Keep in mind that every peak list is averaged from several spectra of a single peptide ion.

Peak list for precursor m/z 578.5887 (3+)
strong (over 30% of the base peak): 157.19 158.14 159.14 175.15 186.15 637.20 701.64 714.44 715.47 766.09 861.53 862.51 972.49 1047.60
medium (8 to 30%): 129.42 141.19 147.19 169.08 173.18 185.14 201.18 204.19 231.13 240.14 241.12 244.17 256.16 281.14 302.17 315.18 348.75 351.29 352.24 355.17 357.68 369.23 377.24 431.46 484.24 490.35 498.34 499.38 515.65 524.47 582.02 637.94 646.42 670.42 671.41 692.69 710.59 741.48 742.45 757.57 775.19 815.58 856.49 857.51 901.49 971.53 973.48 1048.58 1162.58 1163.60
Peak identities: y6 (714.44), y1-18 (157.19), y7 (861.53), y1 (175.15), b2 (186.15), y6 isotope (715.47), imm W (159.14), y12-18^2+ (766.09), y7 isotope (862.51), y8 (1047.60), y9^2+ (582.02), y3 (377.24), y11^2+ (710.59), y9 (1162.58), y8^2+ (524.47), y4 (490.35), y12^2+ (775.19), y7^2+ (431.46), b3 (315.18), y9 isotope (1163.60), y8 isotope (1048.58)
Shortlist:
* NAEEQDWFHSLSDR: near certain, 99%
Mods: none; Share of listed intensity explained: 45%

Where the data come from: The material is from Zea mays. Ions fragmented via HCD. Fragment m/z values are accurate only to about 0.5.